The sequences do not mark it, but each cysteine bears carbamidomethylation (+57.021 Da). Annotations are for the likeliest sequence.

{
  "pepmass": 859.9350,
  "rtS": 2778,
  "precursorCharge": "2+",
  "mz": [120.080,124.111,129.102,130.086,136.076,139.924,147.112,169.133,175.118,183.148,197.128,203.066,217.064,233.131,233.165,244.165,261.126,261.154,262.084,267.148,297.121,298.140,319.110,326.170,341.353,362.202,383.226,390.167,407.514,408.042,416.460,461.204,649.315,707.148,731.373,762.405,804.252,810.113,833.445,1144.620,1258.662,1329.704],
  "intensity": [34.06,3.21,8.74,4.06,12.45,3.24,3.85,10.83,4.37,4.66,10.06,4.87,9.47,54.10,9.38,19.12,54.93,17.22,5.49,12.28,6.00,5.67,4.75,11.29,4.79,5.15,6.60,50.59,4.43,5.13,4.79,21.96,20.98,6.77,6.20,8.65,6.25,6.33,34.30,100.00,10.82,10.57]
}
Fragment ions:
y1	147.112
y3	261.154
y4	362.202
y7	649.315
y8	762.405
y9	833.445
y12	1144.620
y13	1258.662
y14	1329.704
b2	261.126
b3	390.167
b4	461.204
y1-H2O	129.102
y1-NH3	130.086
b2-CH4SO	197.128
b3-CH4SO	326.170
a2	233.131
int(PTLA)	383.226
Ranked matches: {"M(+15.99)LEANPTLALSAETGGK": "secure, 99%"}
Mods: oxidation on M1; Formula: C72H123N19O27S; Theoretical neutral mass: 1717.8557 Da; Bond coverage: 10 of 16

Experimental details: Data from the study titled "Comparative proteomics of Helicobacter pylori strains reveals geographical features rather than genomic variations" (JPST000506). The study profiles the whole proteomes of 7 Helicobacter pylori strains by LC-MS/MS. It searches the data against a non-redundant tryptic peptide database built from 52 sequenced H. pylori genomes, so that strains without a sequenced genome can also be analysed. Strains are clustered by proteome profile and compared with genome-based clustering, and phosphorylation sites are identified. Sample details: organism: Helicobacter pylori. Digestion was done with trypsin.